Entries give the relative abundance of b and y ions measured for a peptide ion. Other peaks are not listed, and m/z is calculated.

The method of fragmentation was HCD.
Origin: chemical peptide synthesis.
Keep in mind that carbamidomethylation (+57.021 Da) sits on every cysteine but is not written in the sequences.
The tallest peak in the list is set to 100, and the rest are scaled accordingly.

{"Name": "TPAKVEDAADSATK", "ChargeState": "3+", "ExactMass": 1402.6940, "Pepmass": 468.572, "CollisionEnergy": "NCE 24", "MZ": [147.113,199.108,248.160,296.650,313.679,319.198,332.169,371.193,406.230,406.711,442.230,499.743,521.257,543.259,567.786,592.294,603.304,626.351,651.830,663.331,741.378,778.358,812.415,907.400,1006.469], "abundance": [4,10,6,4,4,4,4,10,18,18,8,8,40,4,10,42,66,4,100,16,6,12,10,6,8], "label": ["y1","b2","y2","y6²⁺","b6²⁺","y3","y7²⁺","b7²⁺","y4","b8²⁺","b9²⁺","b10²⁺","y5","b11²⁺","y11²⁺","y6","y12²⁺","b6","y13²⁺","y7","b7","y8","b8","y9","y10"]}

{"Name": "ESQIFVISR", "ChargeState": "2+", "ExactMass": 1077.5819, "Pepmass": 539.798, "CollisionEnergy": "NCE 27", "MZ": [175.119,217.082,262.151,311.190,345.140,375.235,431.761,458.225,474.303,605.293,621.372,734.456,862.515,949.547], "abundance": [3,3,18,2,15,34,3,5,41,2,100,34,8,1], "label": ["y1","b2","y2","y5²⁺","b3","y3","y7²⁺","b4","y4","b5","y5","y6","y7","y8"]}

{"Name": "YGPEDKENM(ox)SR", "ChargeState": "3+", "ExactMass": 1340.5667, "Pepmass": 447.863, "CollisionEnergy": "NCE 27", "MZ": [221.092,262.151,390.687,409.186,448.201,512.722,523.229,561.248,589.759,652.272,780.367,895.394,1024.436], "abundance": [15,2,4,2,17,11,5,64,100,6,3,4,2], "label": ["b2","y2","y6²⁺","y3","y7²⁺","y8²⁺","y4","y9²⁺","y10²⁺","y5","y6","y7","y8"]}

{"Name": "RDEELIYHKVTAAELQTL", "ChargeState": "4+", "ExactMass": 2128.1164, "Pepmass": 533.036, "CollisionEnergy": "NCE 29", "MZ": [132.102,233.150,272.135,401.178,485.925,509.604,530.221,533.975,552.618,590.312,592.807,632.999,642.341,643.305,666.681,692.865,728.383,756.389,763.902,828.423,884.965,919.452,1056.511], "abundance": [100,53,4,5,4,6,35,12,32,47,12,17,15,43,6,7,12,20,22,76,28,8,7], "label": ["y1","y2","b2","b3","b12³⁺","b13³⁺","b4","y14³⁺","b14³⁺","b15³⁺","b9²⁺","b16³⁺","b10²⁺","b5","b17³⁺","b11²⁺","b12²⁺","b6","b13²⁺","b14²⁺","b15²⁺","b7","b8"]}

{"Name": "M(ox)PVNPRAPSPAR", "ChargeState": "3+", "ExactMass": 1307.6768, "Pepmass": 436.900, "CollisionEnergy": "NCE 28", "MZ": [175.119,245.095,264.150,343.209,344.164,377.720,426.246,430.241,458.207,483.267,527.294,532.802,581.328,598.331], "abundance": [7,4,4,6,3,1,65,3,2,46,7,48,100,4], "label": ["y1","b2","y5²⁺","y3","b3","y7²⁺","y8²⁺","y4","b4","y9²⁺","y5","y10²⁺","y11²⁺","y6"]}

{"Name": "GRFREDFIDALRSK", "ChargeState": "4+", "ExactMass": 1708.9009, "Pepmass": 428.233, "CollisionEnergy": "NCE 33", "MZ": [147.113,252.169,259.153,287.687,345.201,381.188,390.246,454.722,492.928,503.330,511.264,521.939,532.790,568.778,574.367,604.296,689.394,802.478], "abundance": [2,2,1,18,9,100,13,39,3,13,10,5,5,50,12,6,18,1], "label": ["y1","y4²⁺","b4²⁺","y5²⁺","y6²⁺","b6²⁺","y3","b7²⁺","b12³⁺","y4","b8²⁺","b13³⁺","y9²⁺","b9²⁺","y5","b10²⁺","y6","y7"]}

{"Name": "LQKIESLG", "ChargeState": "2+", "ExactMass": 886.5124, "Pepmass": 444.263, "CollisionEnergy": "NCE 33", "MZ": [189.123,242.150,276.155,350.205,370.245,405.198,483.329,518.282,612.372,646.377,699.404,774.436], "abundance": [47,75,11,14,43,12,33,5,20,100,85,31], "label": ["y2","b2","y3","b6²⁺","b3","y4","b4","y5","b5","y6","b6","y7"]}

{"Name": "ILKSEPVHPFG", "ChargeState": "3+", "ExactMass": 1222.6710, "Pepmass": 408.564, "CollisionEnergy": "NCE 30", "MZ": [223.108,227.175,320.160,327.174,452.766,457.219,499.259,555.801,556.288,653.341,767.466,869.415], "abundance": [24,17,100,14,6,21,37,25,25,47,9,68], "label": ["y2","b2","y3","y6²⁺","b8²⁺","y4","y9²⁺","y10²⁺","y5","y6","b7","y8"]}

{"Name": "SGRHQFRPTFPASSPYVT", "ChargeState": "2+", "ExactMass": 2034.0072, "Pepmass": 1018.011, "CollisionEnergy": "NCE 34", "MZ": [110.071,301.162,438.221,479.250,566.279,713.348,735.375,778.889,821.404,827.416,869.449,908.948,958.482,968.472,1734.860], "abundance": [12,100,25,50,25,25,12,12,25,75,25,62,38,38,25], "label": ["imm. H","b3","b4","y4","b5","b6","y13²⁺","b14²⁺","y8","b15²⁺","b7","b16²⁺","b17²⁺","y9","y15"]}

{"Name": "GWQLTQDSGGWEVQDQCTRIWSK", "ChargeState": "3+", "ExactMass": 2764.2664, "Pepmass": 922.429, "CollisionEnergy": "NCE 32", "MZ": [147.113,234.145,244.108,372.167,420.224,485.251,533.308,586.298,689.409,710.854,775.375,790.457,868.415,896.925,925.436,950.488,968.952,1026.466,1078.546,1090.495,1141.019,1193.573,1197.561,1321.632,1420.700,1549.743,1792.844], "abundance": [15,23,100,54,24,13,10,7,11,6,7,9,11,11,18,21,36,31,42,8,29,41,14,46,33,24,7], "label": ["y1","y2","b2","b3","y3","b4","y4","b5","y5","y11²⁺","y12²⁺","y6","y13²⁺","y14²⁺","y15²⁺","y7","y16²⁺","y17²⁺","y8","y18²⁺","y19²⁺","y9","y20²⁺","y10","y11","y12","y14"]}